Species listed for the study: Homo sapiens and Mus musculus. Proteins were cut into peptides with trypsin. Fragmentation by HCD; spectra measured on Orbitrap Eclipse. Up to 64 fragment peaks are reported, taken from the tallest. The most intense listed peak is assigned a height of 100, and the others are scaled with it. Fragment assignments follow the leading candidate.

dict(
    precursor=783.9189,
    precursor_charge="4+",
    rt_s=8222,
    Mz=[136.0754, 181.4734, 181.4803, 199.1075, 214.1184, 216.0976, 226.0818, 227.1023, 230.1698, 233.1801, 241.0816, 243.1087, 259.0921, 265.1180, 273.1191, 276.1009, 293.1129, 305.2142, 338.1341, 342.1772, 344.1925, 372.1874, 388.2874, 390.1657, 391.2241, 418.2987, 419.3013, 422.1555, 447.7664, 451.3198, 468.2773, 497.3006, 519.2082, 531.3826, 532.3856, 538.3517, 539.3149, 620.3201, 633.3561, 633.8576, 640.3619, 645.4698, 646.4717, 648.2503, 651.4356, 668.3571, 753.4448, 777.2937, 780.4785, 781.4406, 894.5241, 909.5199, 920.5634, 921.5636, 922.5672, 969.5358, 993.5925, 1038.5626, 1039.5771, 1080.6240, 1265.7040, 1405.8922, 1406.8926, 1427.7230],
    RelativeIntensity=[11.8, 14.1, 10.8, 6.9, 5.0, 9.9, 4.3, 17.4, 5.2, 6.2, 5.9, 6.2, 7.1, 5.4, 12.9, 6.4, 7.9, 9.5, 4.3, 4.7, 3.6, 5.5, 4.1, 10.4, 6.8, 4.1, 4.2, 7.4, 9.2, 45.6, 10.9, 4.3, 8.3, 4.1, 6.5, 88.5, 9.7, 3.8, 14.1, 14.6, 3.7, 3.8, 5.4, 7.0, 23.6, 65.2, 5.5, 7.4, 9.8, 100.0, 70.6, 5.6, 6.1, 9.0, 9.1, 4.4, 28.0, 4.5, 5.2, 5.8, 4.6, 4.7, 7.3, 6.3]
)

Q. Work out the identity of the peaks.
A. 451.3198 is y1 +K(tmtpro); 538.3517 is y2 +S; 651.4356 is y3 +I; 780.4785 is y4 +E; 909.5199 is y5 +E; 1038.5626 is y6 +E; 1427.7230 is y9 +PEY; 468.2773 is b1 +(tmtpro)-Y; 539.3149 is b2 +A; 668.3571 is b3 +E; 781.4406 is b4 +L; 894.5241 is b5 +L; 993.5925 is b6 +V; 1080.6240 is b7 +S; 1265.7040 is b9 +QG; 640.3619 is a3; 753.4448 is a4; 199.1075 is int. PE-CO; 214.1184 is int. VN; 216.0976 is int. SQ; 227.1023 is int. PE; 241.0816 is int. EE-H2O; 243.1087 is int. NQ; 259.0921 is int. EE; 265.1180 is int. EY-CO; 273.1191 is int. SQG; 293.1129 is int. EY; 342.1772 is int. VNQ; 372.1874 is int. VSQG; 390.1657 is int. PEY; 422.1555 is int. EYE; 519.2082 is int. PEYE; 648.2503 is int. PEYEE; 777.2937 is int. PEYEEE; 136.0754 is imm. Y; 305.2142 is intact tag

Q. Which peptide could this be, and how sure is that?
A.
* (tmtpro)-YAELLVSQGVVNQPEYEEEISK(tmtpro) 0.99

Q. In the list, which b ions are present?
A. b1, b2, b3, b4, b5, b6, b7 and b9.